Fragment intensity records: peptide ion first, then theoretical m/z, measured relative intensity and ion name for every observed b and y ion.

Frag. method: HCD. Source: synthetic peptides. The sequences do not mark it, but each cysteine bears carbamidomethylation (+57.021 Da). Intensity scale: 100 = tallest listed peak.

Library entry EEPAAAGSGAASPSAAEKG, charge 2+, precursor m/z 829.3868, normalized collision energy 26
> 204.13 / 5 [y2+]
> 259.09 / 7 [b2+]
> 333.18 / 3 [y3+]
> 356.15 / 2 [b3+]
> 404.21 / 5 [y4+]
> 427.18 / 4 [b4+]
> 475.25 / 2 [y5+]
> 498.22 / 10 [b5+]
> 569.26 / 11 [b6+]
> 616.30 / 1 [y15++]
> 626.28 / 3 [b7+]
> 659.34 / 18 [y7+]
> 700.34 / 100 [y17++]
> 713.31 / 4 [b8+]
> 746.37 / 12 [y8+]
> 817.41 / 9 [y9+]
> 841.37 / 2 [b10+]
> 888.44 / 4 [y10+]
> 912.41 / 2 [b11+]
> 945.46 / 13 [y11+]
> 999.44 / 2 [b12+]
> 1032.50 / 9 [y12+]
> 1089.52 / 33 [y13+]
> 1160.55 / 22 [y14+]
> 1231.59 / 9 [y15+]
> 1302.63 / 2 [y16+]
> 1399.68 / 4 [y17+]

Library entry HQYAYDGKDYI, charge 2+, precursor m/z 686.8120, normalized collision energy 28
> 266.12 / 91 [b2+]
> 295.17 / 21 [y2+]
> 429.19 / 18 [b3+]
> 500.23 / 18 [b4+]
> 539.73 / 100 [b9++]
> 595.31 / 17 [y5+]
> 621.26 / 44 [b10++]
> 663.29 / 19 [b5+]
> 778.32 / 32 [b6+]
> 835.34 / 16 [b7+]
> 944.44 / 24 [y8+]
> 963.43 / 14 [b8+]
> 1107.50 / 45 [y9+]
> 1235.56 / 21 [y10+]

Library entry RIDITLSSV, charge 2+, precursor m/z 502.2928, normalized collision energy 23
> 118.09 / 32 [y1+]
> 205.12 / 83 [y2+]
> 292.15 / 31 [y3+]
> 300.18 / 4 [b5++]
> 356.72 / 10 [b6++]
> 400.24 / 12 [b7++]
> 405.23 / 3 [y4+]
> 498.30 / 10 [b4+]
> 599.35 / 38 [b5+]
> 619.37 / 4 [y6+]
> 712.44 / 100 [b6+]
> 734.39 / 3 [y7+]
> 799.47 / 95 [b7+]
> 886.50 / 57 [b8+]

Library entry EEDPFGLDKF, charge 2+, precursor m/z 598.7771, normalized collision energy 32
> 166.09 / 28 [y1+]
> 259.09 / 15 [b2+]
> 294.18 / 37 [y2+]
> 363.69 / 3 [y6++]
> 374.12 / 5 [b3+]
> 409.21 / 42 [y3+]
> 412.22 / 65 [y7++]
> 469.73 / 5 [y8++]
> 471.17 / 1 [b4+]
> 522.29 / 14 [y4+]
> 579.31 / 94 [y5+]
> 675.26 / 2 [b6+]
> 726.38 / 46 [y6+]
> 788.35 / 3 [b7+]
> 823.43 / 100 [y7+]
> 938.46 / 27 [y8+]
> 1067.50 / 3 [y9+]

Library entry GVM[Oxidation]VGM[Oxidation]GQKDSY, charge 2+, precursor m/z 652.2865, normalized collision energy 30
> 157.10 / 30 [b2+]
> 182.08 / 27 [y1+]
> 269.11 / 20 [y2+]
> 304.13 / 100 [b3+]
> 403.20 / 8 [b4+]
> 512.24 / 22 [y4+]
> 518.23 / 9 [b10++]
> 561.75 / 8 [b11++]
> 574.24 / 11 [y10++]
> 623.78 / 4 [y11++]
> 697.32 / 17 [y6+]
> 844.35 / 9 [y7+]
> 901.37 / 57 [y8+]
> 920.43 / 4 [b9+]
> 1000.44 / 34 [y9+]
> 1147.48 / 11 [y10+]

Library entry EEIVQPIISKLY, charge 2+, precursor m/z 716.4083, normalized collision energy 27
> 182.08 / 9 [y1+]
> 259.09 / 71 [b2+]
> 295.17 / 10 [y2+]
> 372.18 / 71 [b3+]
> 417.26 / 6 [y7++]
> 423.26 / 12 [y3+]
> 471.24 / 27 [b4+]
> 481.29 / 3 [y8++]
> 510.29 / 31 [y4+]
> 569.33 / 1 [b10++]
> 587.37 / 1 [y10++]
> 599.30 / 15 [b5+]
> 623.38 / 16 [y5+]
> 625.87 / 1 [b11++]
> 696.36 / 2 [b6+]
> 736.46 / 4 [y6+]
> 809.44 / 4 [b7+]
> 833.51 / 100 [y7+]
> 922.52 / 5 [b8+]
> 961.57 / 14 [y8+]
> 1009.56 / 2 [b9+]
> 1060.64 / 18 [y9+]
> 1137.65 / 2 [b10+]
> 1173.72 / 6 [y10+]
> 1250.74 / 2 [b11+]

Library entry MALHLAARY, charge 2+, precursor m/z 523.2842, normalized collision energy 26
> 182.08 / 30 [y1+]
> 203.08 / 34 [b2+]
> 316.17 / 10 [b3+]
> 338.18 / 4 [y2+]
> 365.70 / 100 [y6++]
> 409.22 / 12 [y3+]
> 422.25 / 73 [y7++]
> 432.75 / 26 [b8++]
> 453.23 / 33 [b4+]
> 457.76 / 26 [y8++]
> 480.26 / 62 [y4+]
> 566.31 / 26 [b5+]
> 593.34 / 90 [y5+]
> 637.35 / 8 [b6+]
> 730.40 / 60 [y6+]
> 843.48 / 18 [y7+]
> 914.52 / 11 [y8+]

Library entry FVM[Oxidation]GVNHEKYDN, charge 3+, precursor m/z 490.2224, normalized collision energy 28
> 133.06 / 8 [y1+]
> 247.14 / 30 [b2+]
> 248.09 / 4 [y2+]
> 394.18 / 8 [b3+]
> 401.19 / 1 [b7++]
> 403.18 / 4 [y6++]
> 411.15 / 3 [y3+]
> 451.20 / 1 [b4+]
> 460.20 / 5 [y7++]
> 509.73 / 2 [y8++]
> 538.24 / 31 [y9++]
> 539.25 / 7 [y4+]
> 611.76 / 100 [y10++]
> 661.30 / 28 [y11++]
> 668.29 / 5 [y5+]
> 668.80 / 2 [b11++]
> 805.35 / 3 [y6+]
> 919.39 / 3 [y7+]
> 1075.48 / 2 [y9+]